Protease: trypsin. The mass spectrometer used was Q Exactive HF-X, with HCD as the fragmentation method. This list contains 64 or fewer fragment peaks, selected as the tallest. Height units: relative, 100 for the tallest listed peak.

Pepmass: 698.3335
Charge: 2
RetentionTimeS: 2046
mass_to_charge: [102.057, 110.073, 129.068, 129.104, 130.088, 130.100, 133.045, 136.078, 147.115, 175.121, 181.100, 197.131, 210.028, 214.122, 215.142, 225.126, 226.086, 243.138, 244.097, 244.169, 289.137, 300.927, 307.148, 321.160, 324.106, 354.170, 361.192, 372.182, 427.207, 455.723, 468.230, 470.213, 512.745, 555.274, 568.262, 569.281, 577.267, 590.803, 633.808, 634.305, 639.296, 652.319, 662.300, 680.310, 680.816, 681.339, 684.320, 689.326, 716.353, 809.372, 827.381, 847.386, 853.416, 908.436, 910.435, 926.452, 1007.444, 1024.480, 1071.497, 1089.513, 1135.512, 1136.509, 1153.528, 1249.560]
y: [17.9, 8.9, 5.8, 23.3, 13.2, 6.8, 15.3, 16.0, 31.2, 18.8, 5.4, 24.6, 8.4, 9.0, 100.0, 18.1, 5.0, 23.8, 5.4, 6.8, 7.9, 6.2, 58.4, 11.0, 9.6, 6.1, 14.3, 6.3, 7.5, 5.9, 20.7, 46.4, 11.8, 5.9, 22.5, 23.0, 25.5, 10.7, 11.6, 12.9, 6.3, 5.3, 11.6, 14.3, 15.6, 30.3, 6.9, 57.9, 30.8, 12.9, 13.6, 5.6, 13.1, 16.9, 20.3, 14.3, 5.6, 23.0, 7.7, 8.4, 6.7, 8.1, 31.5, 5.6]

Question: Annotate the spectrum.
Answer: 102.057 (a1) | 110.073 (immonium H) | 129.104 (y1-18) | 130.088 (y1-17) | 133.045 (immonium C(cam)) | 136.078 (immonium Y) | 147.115 (y1) | 215.142 (a2) | 225.126 (b2-18) | 226.086 (int EN-18) | 243.138 (b2) | 244.097 (int EN) | 289.137 (y2-18) | 307.148 (y2) | 324.106 (int YC[+57.0215]) | 354.170 (b3-18) | 372.182 (b3) | 427.207 (y6^2) | 455.723 (y7^2) | 470.213 (y3) | 512.745 (y8^2) | 568.262 (y9-18^2) | 569.281 (y4) | 577.267 (y9^2) | 633.808 (y10^2) | 634.305 (y10^2+i) | 652.319 (a6) | 662.300 (b6-18) | 680.310 (b6) | 689.326 (parent-18^2) | 716.353 (y5) | 809.372 (b7-18) | 827.381 (b7) | 853.416 (y6) | 908.436 (b8-18) | 910.435 (y7) | 926.452 (b8) | 1024.480 (y8) | 1071.497 (b9-18) | 1089.513 (b9) | 1135.512 (y9-18) | 1136.509 (y9-17) | 1153.528 (y9) | 1249.560 (b10)

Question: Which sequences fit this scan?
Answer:
1. EIENGHFVYC[+57.0215]K 99%

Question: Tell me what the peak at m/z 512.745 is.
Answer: m/z 512.745 is assigned as y8^2, that is, the last 8 residues (NGHFVYCK), charge 2+.

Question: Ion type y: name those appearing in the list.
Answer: y1, y2, y3, y4, y5, y6, y7, y8, y9 and y10.

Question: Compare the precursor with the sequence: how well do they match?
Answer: A theoretical m/z of 698.3217 puts the error at +16.9 ppm.